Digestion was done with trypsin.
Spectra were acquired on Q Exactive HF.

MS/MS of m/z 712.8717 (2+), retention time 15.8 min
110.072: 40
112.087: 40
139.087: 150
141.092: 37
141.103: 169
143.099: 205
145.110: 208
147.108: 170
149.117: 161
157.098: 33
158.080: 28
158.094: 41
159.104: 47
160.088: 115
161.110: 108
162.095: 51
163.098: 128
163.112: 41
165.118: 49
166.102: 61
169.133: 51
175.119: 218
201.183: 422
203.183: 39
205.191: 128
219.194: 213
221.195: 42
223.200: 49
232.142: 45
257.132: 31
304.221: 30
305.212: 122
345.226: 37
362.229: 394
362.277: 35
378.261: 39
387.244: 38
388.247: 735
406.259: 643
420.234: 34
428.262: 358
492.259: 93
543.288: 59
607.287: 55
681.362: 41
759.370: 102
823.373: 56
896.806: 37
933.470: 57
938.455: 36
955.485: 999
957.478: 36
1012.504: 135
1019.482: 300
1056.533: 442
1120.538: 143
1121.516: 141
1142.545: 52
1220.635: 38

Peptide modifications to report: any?
Yes, it has an iTRAQ 8-plex tag on the N-terminus and oxidation on M7.

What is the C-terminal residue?
It is arginine (R).

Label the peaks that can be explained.
175.119 is y1, 232.142 is y2, 345.226 is y3, 492.259 is y4, 607.287 is y5, 823.373 is y7, 1019.482 is y9, 406.259 is b1, 933.470 is b6, 158.094 is y1-NH3, 428.262 is y4-CH4SO, 543.288 is y5-CH4SO, 955.485 is y9-CH4SO, 378.261 is a1, 112.087 is immonium R-NH3, 305.212 is whole tag

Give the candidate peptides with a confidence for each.
1. [iTRAQ8plex]-TPVSEDM[Oxidation]LGR: 99%

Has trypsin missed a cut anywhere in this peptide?
Missed cleavages: none.

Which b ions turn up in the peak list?
b1 and b6.

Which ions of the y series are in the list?
y1, y2, y3, y4, y5, y7 and y9.